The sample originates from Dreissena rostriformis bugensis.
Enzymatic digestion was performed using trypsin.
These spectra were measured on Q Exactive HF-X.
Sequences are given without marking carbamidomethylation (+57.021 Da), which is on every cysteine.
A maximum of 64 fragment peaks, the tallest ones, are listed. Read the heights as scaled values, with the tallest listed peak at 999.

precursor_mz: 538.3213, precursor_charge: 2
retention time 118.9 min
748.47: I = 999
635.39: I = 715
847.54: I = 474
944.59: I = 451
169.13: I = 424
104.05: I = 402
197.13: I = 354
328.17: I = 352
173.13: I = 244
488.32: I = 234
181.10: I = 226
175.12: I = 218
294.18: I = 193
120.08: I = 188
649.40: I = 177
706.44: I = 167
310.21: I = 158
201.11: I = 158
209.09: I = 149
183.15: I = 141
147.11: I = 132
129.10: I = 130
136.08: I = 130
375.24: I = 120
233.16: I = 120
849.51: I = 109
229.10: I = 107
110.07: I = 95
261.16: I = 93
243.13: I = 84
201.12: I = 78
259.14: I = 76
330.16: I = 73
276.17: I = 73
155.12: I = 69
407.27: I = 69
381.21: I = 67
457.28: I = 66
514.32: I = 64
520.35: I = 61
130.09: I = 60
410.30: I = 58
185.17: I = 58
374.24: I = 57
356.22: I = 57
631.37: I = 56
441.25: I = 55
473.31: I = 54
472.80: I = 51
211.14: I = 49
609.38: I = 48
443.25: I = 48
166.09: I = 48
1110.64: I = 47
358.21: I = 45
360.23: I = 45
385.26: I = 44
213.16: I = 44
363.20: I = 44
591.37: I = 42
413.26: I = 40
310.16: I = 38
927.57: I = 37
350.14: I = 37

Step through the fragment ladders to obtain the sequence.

Neutral mass 1074.628 Da (precursor m/z 538.3213, 2+).

y series, read from the C-terminus, beginning at water plus a proton (19.018):
y1 175.12: +156.10 = R
y2 276.17: +101.05 = T
y3 375.24: +99.07 = V
y4 488.32: +113.08 = L/I
y5 635.39: +147.07 = F
y6 748.47: +113.08 = L/I
y7 847.54: +99.07 = V
y8 944.59: +97.05 = P
Beyond the last y ion, up to the whole peptide (MH+): 131.05 = M

b-ion series, N-terminus onward, starting at 1.007 (a proton):
b2 229.10: +228.09 = possibly D + L/I, or E + V, or M + P, or N + N (order not shown)
b3 328.17: +99.07 = V
b4 441.25: +113.08 = L/I

The matched sequence, MPVLFIVTR, has a theoretical mass of 1074.626 Da. The mass differences alone cannot distinguish L from I.

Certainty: 99%
Annotated peaks:
104.05  Imm-M
120.08  Imm-F
169.13  PV-28 internal
173.13  VT-28 internal
175.12  y(1)
185.17  VL-28 internal
197.13  PV internal
201.11  a(2)
201.12  VT internal
213.16  VL internal
229.10  b(2)
233.16  LF-28 internal
259.14  y(2)-17
261.16  LF internal
276.17  y(2)
310.16  b(3)-18
310.21  PVL internal
328.17  b(3)
358.21  y(3)-17
360.23  VLF internal
374.24  LFI internal
375.24  y(3)
413.26  a(4)
441.25  b(4)
457.28  PVLF internal
472.80  y(8)^2
473.31  VLFI internal
488.32  y(4)
635.39  y(5)
748.47  y(6)
847.54  y(7)
927.57  y(8)-17
944.59  y(8)